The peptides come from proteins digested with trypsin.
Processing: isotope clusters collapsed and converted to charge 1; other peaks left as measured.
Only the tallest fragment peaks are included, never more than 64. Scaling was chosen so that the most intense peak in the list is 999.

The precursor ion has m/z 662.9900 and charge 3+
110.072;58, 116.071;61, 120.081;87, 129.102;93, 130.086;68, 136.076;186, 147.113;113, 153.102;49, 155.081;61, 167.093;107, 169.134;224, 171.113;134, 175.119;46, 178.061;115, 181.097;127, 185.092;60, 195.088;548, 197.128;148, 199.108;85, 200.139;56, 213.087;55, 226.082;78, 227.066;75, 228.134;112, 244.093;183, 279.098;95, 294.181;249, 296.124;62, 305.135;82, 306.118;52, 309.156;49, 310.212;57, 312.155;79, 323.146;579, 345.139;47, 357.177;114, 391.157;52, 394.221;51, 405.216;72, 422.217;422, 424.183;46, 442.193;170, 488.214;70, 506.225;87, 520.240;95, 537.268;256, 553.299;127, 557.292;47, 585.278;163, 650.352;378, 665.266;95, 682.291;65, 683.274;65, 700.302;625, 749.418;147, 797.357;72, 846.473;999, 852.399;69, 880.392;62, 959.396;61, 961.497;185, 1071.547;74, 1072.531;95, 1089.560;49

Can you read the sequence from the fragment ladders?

The precursor appears at m/z 662.9900 with charge 3+; its neutral mass is 1985.948 Da.

Take water plus a proton (19.018) as the start and read the y series from the C-terminus:
y1 147.113: +128.095 = K
y2 294.181: +147.068 = F
y4 537.268: +243.087 = a gap consistent with D + Q, or E + N, or G + W
y5 650.352: +113.084 = L/I
y6 749.418: +99.066 = V
y7 846.473: +97.055 = P
y8 961.497: +115.024 = D
y9 1089.560: +128.063 = Q
Subtract the last y ion from the whole peptide (MH+): 897.40 = a stretch that the mass alone does not identify

We read the b series from the N-terminus, starting from a proton (1.007):
b2 195.088: +194.081 = a gap consistent with G + H
b3 323.146: +128.058 = Q
b4 422.217: +99.071 = V
b5 585.278: +163.061 = Y
b6 700.302: +115.024 = D
b7 797.357: +97.055 = P

Between the cleavages of b 797.357 and y 1089.560, by the precursor mass: 101.05 = T

What the steps support is [gap 194.081]QVYDPTQDPVL[gap 243.087]FK; they leave the rest open. L stands for leucine or isoleucine, which have the same mass.

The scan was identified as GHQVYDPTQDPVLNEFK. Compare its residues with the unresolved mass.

GH weighs 194.080, for the gap of 194.081.
NE weighs 243.086, for the gap of 243.087.
Total: 1985.948 Da calculated, 1985.948 Da from the precursor.

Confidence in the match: 99%
Labelled peaks: y(1) at 147.11; y(2) at 294.18; y(4) at 537.27; y(5) at 650.35; y(6) at 749.42; y(7) at 846.47; y(8) at 961.50; y(9) at 1089.56; b(2) at 195.09; b(3) at 323.15; b(4) at 422.22; b(5) at 585.28; b(6) at 700.30; b(7) at 797.36; y(1)-18 at 129.10; y(1)-17 at 130.09; y(3)-18 at 405.22; y(4)-17 at 520.24; y(9)-18 at 1071.55; y(9)-17 at 1072.53; b(3)-18 at 305.14; b(3)-17 at 306.12; b(6)-18 at 682.29; b(6)-17 at 683.27; b(8)-18 at 880.39; a(2) at 167.09; a(4) at 394.22; internal PV-28 at 169.13; internal PT-28 at 171.11; internal PT-18 at 181.10; internal DP-28 at 185.09; internal PV at 197.13; internal PT at 199.11; internal QV-28 at 200.14; internal DP at 213.09; internal QV at 228.13; internal QD at 244.09; internal YD at 279.10; internal PVL at 310.21; internal DPV at 312.16; internal TQD at 345.14; internal LNE at 357.18; internal DPTQ at 442.19; internal QVYD at 506.23; internal PVLNE at 553.30; Imm-H at 110.07; Imm-F at 120.08; Imm-Y at 136.08